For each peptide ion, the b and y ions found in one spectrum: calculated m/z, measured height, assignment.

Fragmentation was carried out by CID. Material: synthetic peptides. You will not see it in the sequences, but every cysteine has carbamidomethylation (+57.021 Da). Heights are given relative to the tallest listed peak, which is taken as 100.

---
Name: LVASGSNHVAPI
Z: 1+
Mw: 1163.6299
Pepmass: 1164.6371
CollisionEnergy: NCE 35
masses: [536.32,766.38,794.42,865.45,881.45,936.49,952.48,1033.54]
heights: [1,16,1,56,3,100,4,2]
annotation: ["y5","b8","y8","b9","y9","b10","y10","b11"]

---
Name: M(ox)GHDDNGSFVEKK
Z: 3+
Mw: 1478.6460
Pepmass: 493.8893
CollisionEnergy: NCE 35
masses: [275.21,325.70,369.21,372.12,397.72,404.25,415.64,454.75,457.15,489.17,503.32,512.26,538.71,569.77,572.18,603.23,638.30,650.39,666.81,667.28,737.42,743.24,830.27,977.34]
heights: [56,33,33,11,33,44,44,100,33,22,44,22,22,33,44,67,78,78,67,89,11,11,22,22]
annotation: ["y2","y5 2+","y6 2+","b7 2+","y7 2+","y3","b8 2+","y8 2+","b4","b9 2+","y4","y9 2+","b10 2+","y10 2+","b5","b11 2+","y11 2+","y5","y12 2+","b12 2+","y6","b7","b8","b9"]

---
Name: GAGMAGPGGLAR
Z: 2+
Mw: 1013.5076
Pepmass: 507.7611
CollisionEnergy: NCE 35
masses: [175.12,186.09,246.16,285.67,314.18,317.13,349.70,359.24,388.16,415.22,416.26,443.73,445.19,473.28,479.25,542.24,570.34,599.26,627.36,698.39,769.37,829.43,840.40,886.46]
heights: [3,6,5,2,1,13,4,3,38,8,5,28,20,2,2,2,48,3,100,77,3,1,5,3]
annotation: ["y1","b3","y2","y6 2+","y7 2+","b4","y8 2+","y3","b5","y9 2+","y4","y10 2+","b6","y5","y11 2+","b7","y6","b8","y7","y8","b10","y9","b11","y10"]

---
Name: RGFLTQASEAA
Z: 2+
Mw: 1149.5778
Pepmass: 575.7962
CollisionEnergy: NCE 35
masses: [290.13,361.20,377.17,387.72,431.23,448.20,474.28,495.75,531.27,677.31,703.39,774.43,790.39,861.46,990.50]
heights: [2,2,3,2,3,3,4,27,100,2,7,11,1,6,20]
annotation: ["y3","b3","y4","b7 2+","b8 2+","y5","b4","b9 2+","b10 2+","y7","b6","b7","y8","b8","b9"]

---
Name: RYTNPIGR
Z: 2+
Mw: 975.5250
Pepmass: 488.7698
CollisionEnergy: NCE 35
masses: [175.12,232.14,316.66,320.17,401.71,421.22,442.28,535.26,556.32,657.37,745.40,802.42,820.43]
heights: [33,10,5,5,5,10,48,100,14,38,52,57,76]
annotation: ["y1","y2","b5 2+","b2","b7 2+","b3","y4","b4","y5","y6","b6","b7","y7"]

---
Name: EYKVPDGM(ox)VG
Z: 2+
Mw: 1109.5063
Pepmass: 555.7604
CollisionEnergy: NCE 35
masses: [175.11,293.11,322.14,379.16,409.71,421.21,468.71,491.24,494.19,518.24,520.28,591.24,690.31,732.36,818.41,936.41]
heights: [7,2,1,4,5,4,4,4,4,17,15,100,18,1,11,5]
annotation: ["y2","b2","y3","y4","y8 2+","b3","b8 2+","y9 2+","y5","b9 2+","b4","y6","y7","b6","y8","b8"]

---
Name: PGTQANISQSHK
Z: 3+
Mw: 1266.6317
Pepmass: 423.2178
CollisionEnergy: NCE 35
masses: [147.11,155.08,186.11,256.13,284.17,293.65,350.19,371.20,384.19,407.21,442.73,455.22,499.26,506.76,557.29,561.27,569.27,586.29,682.35,699.38,813.42]
heights: [2,3,2,2,3,13,10,10,13,10,5,8,19,4,13,9,55,100,8,11,3]
annotation: ["y1","b2","y3 2+","b3","y2","y5 2+","y6 2+","y3","b4","y7 2+","y8 2+","b5","y4","y9 2+","y10 2+","b11 2+","b6","y5","b7","y6","y7"]

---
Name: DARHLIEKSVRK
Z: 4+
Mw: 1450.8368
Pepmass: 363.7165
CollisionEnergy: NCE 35
masses: [147.11,187.07,201.64,236.14,240.62,245.16,287.18,297.16,303.21,309.21,321.85,324.88,343.17,350.86,353.70,370.56,373.73,383.88,402.28,418.22,422.60,430.27,435.92,446.28,480.23,482.27,486.81,489.31,525.79,555.34,593.32,617.41,706.40,746.45,835.44]
heights: [6,6,3,42,55,77,6,32,26,26,13,87,23,29,26,6,29,10,39,58,35,100,81,16,87,77,61,65,6,16,26,10,19,6,13]
annotation: ["y1","b2","y3 2+","b6 3+","b4 2+","y4 2+","y7 3+","b5 2+","y2","y5 2+","b8 3+","y8 3+","b3","b9 3+","b6 2+","y9 3+","y6 2+","b10 3+","y3","b7 2+","y10 3+","y7 2+","b11 3+","y11 3+","b4","b8 2+","y8 2+","y4","b9 2+","y9 2+","b5","y5","b6","y6","b7"]

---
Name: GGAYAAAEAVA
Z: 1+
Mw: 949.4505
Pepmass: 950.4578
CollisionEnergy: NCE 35
masses: [491.22,562.26,691.30,762.34,836.41,861.41]
heights: [1,2,8,25,3,100]
annotation: ["b6","b7","b8","b9","y9","b10"]